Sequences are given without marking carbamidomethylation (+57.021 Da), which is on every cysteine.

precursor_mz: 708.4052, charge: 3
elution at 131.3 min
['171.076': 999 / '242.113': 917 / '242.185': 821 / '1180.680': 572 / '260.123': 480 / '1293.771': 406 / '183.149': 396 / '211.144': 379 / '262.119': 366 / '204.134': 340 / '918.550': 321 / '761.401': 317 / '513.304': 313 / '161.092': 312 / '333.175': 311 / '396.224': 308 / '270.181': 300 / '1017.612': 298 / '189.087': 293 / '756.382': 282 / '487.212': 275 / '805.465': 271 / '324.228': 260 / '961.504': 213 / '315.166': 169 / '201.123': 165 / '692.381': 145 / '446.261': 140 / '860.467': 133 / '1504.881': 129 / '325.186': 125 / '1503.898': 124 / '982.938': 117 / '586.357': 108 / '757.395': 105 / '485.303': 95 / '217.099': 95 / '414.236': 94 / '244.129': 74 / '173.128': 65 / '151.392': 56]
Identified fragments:
692.381,y5
805.465,y6
918.550,y7
1017.612,y8
1180.680,y9
1293.771,y10
1503.898,y12
189.087,b2
260.123,b3
171.076,b2-H2O
242.113,b3-H2O
161.092,a2
183.149,int PI-CO
211.144,int PI
262.119,int FN
324.228,int PII
325.186,int NPI
586.357,int PIIYV
Best candidate: TSAVFNPIIYVLLNKQFR (almost certain, 99%)
Modified residues: none
Share of listed intensity explained: 58%
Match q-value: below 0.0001
Taxon: Danio rerio

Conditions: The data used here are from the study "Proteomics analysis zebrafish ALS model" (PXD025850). Sample species: Danio rerio. Protease for the digest: trypsin. For these measurements the instrument was Q Exactive.